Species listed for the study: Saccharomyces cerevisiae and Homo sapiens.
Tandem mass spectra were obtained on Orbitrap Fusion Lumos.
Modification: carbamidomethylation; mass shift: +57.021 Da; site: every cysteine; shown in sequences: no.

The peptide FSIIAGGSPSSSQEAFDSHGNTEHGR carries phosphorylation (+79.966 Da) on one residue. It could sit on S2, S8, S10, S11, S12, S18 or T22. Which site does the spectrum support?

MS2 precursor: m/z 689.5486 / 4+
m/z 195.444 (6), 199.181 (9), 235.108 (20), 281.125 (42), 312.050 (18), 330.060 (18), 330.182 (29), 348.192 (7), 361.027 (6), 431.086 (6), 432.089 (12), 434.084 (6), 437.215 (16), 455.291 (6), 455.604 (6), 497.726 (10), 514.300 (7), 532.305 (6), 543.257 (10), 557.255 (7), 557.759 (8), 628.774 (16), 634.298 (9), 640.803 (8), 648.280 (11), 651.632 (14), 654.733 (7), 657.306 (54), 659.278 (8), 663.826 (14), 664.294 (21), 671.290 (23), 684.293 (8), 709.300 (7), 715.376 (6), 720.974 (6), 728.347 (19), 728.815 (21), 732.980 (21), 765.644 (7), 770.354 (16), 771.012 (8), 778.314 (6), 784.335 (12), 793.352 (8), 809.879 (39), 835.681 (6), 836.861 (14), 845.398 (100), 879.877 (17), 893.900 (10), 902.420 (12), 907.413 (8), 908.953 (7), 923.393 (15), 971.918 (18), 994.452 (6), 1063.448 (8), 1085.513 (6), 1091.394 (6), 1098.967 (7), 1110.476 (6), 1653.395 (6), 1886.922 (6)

Fits S8, not S10: y18+++ at 648.280, y17++ at 923.393 and y18++ at 971.918. On the basis of y16++ at 879.877, y17++ at 923.393 and y18++ at 971.918, the site that fits is S8, not S11. Judged by y16++ at 879.877, y17++ at 923.393 and y18++ at 971.918, the fit is to S8 and not to S12. The peptide is FSIIAGGS[Phospho]PSSSQEAFDSHGNTEHGR, with the modification on S8.

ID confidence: near certain
Fragment annotation: 770.354 = y7, 907.413 = y8, 994.452 = y9, 497.726 = y9++, 628.774 = y11++, 664.294 = y12++, 728.815 = y13++, 879.877 = y16++, 923.393 = y17++, 971.918 = y18++, 648.280 = y18+++, 765.644 = y22+++, 235.108 = b2, 348.192 = b3, 784.335 = y14-NH3++, 1063.448 = y21-H3PO4++, 1098.967 = y22-H3PO4++, 330.182 = b3-H2O, 514.300 = b5-H2O, 715.376 = b8-H3PO4